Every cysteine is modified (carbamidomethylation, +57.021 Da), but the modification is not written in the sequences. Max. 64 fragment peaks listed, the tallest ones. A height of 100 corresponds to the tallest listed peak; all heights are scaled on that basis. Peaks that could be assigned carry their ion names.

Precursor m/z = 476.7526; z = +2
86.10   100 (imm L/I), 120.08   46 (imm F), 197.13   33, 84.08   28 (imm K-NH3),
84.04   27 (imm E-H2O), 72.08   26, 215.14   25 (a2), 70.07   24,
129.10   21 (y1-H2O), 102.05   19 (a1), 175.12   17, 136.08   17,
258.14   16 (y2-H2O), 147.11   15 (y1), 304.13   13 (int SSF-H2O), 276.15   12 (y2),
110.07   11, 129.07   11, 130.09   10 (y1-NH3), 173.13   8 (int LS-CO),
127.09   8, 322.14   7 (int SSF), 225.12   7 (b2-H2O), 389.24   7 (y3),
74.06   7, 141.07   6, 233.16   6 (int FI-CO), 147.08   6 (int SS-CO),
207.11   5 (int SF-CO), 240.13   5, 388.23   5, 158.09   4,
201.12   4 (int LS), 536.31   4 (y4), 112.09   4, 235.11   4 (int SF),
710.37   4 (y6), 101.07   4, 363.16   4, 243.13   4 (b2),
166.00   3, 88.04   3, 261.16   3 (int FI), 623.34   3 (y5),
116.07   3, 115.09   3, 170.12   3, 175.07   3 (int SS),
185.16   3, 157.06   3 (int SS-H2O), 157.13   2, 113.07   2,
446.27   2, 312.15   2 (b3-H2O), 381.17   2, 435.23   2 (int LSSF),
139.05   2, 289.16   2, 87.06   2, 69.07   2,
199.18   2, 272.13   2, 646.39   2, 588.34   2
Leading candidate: ELSSFIEK
Confidence in the match: near certain, 99%
Not ruled out: -
Modifications: none | Elemental formula: C43H69N9O15 | Theoretical neutral mass: 951.4913 Da | Error: -0.7 ppm | Matched intensity: 65% | Bonds covered: 6 of 7 | Protein match: Vitamin D-binding protein (GC, A0ABM5E801) | Residues: 351-358 | Order not shown by the fragments: E1-L2

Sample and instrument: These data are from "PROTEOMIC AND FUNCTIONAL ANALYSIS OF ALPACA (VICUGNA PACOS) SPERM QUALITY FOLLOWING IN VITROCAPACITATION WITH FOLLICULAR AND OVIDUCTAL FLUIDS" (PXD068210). Derived from Vicugna pacos. Experimental condition: material: follicular fluid; time: preovulatory (7-9 mm follicles). The proteins had been digested by trypsin. The instrument in this experiment was Q Exactive; ions were fragmented by HCD.